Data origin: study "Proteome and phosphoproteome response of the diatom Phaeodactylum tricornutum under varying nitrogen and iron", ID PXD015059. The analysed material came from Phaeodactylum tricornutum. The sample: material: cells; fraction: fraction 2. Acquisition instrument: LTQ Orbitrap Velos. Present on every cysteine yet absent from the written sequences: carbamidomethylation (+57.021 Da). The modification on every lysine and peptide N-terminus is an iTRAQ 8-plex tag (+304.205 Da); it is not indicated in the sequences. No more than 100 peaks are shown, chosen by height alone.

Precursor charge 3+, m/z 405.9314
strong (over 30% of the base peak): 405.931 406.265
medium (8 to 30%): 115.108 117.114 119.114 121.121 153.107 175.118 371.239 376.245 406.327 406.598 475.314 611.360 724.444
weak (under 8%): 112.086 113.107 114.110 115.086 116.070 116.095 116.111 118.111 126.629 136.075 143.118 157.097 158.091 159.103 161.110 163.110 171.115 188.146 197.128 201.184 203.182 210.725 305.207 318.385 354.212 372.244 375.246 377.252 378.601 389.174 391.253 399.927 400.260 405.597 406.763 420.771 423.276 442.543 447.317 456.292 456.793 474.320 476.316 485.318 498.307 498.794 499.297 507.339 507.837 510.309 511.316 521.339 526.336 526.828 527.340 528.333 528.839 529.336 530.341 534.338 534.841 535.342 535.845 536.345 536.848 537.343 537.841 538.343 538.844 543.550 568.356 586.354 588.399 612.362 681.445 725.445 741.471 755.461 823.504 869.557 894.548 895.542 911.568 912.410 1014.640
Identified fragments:
ion	m/z
y_1 +R	175.118
y_3 +PV	371.239
y_4 +R	527.340
y_6 +LT	741.471
y_7++ +V	420.771
b_1 +A	376.245
b_2 +V	475.314
b_3 +L	588.399
b_5++ +TR	423.276
b_7++ +PV	521.339
y_1-NH3	158.091
y_3-NH3	354.212
y_4-NH3	510.309
y_5-NH3	611.360
y_6-NH3	724.444
y_7-NH3	823.504
a_2	447.317
parent-H2O+++	399.927
parent-NH3+++	400.260
parent+++	405.931
int. PV	197.128
imm(R-NH3)	112.086
cleaved tag	305.207
reporter	113.107
reporter	114.110
reporter	115.108
reporter	116.111
reporter	117.114
reporter	118.111
reporter	119.114
reporter	121.121
y_3 iso1	372.244
b_1 iso1	377.252
parent+++ iso1	406.265
parent+++ iso2	406.598
b_2 iso1	476.316
y_4-NH3 iso1	511.316
y_5-NH3 iso1	612.362
y_6-NH3 iso1	725.445
Proposed sequence: AVLTRPVR [almost certain]
Modifications: only the fixed ones
Formula: C47[13C]7H98N17[15N]O13
Bond coverage: 6 of 7
Neutral mass: 1214.772 Da
Order not shown by the fragments: P6-V7